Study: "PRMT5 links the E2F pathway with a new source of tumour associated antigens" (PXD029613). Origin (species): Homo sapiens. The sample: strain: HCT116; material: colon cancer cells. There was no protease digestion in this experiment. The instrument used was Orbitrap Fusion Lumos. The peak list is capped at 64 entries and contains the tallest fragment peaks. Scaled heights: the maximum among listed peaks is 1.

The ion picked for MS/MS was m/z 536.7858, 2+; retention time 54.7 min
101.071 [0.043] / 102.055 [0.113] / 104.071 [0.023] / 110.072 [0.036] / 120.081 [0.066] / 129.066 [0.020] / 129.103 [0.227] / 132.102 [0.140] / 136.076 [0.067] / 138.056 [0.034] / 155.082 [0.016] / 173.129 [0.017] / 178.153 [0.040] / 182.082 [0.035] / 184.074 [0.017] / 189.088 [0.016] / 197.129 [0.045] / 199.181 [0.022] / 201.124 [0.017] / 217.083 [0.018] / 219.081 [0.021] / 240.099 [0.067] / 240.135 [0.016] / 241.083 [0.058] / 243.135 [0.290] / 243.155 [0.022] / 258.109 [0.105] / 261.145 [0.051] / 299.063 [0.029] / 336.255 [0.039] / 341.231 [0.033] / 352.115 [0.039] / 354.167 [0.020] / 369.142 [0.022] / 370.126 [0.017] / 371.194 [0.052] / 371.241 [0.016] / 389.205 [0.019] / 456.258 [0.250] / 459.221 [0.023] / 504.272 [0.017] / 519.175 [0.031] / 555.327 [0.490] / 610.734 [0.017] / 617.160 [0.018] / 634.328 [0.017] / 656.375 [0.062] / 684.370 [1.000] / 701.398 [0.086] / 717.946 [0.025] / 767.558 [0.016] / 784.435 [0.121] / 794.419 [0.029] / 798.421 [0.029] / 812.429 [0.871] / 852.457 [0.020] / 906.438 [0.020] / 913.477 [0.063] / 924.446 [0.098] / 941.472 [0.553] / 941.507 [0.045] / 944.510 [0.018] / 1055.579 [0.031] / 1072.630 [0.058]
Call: RLADVEQEL - 95%
Mods: none; Chemical formula: C45H77N13O17; Calculated mass: 1071.5560 Da; Error: +0.9 ppm; Intensity explained: 75%; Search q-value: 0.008; From protein: Disks large homolog 5 (DLG5, Q8TDM6); Neutral mass: 1071.557 Da; Stretches of unproven order: R1-A3
Peak annotations:
132.102 y1
261.145 y2
389.205 y3
341.231 b3
456.258 b4
555.327 b5
684.370 b6
812.429 b7
941.472 b8
243.135 y2-H2O
371.194 y3-H2O
794.419 b7-H2O
924.446 b8-NH3
656.375 a6
784.435 a7
913.477 a8
240.099 EQ-H2O internal
258.109 EQ internal
101.071 imm Q
102.055 imm E